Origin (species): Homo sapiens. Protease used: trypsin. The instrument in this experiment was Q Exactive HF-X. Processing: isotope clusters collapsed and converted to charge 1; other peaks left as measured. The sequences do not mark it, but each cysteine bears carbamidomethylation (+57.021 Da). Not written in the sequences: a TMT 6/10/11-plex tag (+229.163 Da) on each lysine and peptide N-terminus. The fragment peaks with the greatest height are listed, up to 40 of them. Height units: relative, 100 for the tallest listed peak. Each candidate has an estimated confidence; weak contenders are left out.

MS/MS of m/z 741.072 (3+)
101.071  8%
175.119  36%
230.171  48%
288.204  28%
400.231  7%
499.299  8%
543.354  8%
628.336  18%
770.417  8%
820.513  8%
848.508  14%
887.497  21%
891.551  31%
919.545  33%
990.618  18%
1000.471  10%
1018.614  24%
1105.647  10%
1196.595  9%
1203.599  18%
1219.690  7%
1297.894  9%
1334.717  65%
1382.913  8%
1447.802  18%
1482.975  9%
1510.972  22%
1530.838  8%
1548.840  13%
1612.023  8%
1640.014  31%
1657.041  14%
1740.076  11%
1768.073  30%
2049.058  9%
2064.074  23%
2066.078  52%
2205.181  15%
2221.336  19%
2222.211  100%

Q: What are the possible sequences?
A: TKCAVSNDLTQQEIR (0.99)

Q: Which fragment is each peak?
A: 101.071 -> immonium Q, 175.119 -> y1+, 230.171 -> whole tag, 288.204 -> y2+, 820.513 -> a3+, 848.508 -> b3+, 887.497 -> y7+, 891.551 -> a4+, 919.545 -> b4+, 990.618 -> a5+, 1018.614 -> b5+, 1105.647 -> b6+, 1203.599 -> y10+, 1219.690 -> b7+, 1334.717 -> b8+, 1447.802 -> b9+, 1530.838 -> b10-H2O+, 1548.840 -> b10+

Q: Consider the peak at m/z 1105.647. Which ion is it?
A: The signal at m/z 1105.647 corresponds to b6+, namely the first 6 residues (TKCAVS), charge 1+.

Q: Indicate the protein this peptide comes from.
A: Kinase suppressor of Ras 1 (KSR1, Q8IVT5), residues 60 to 74.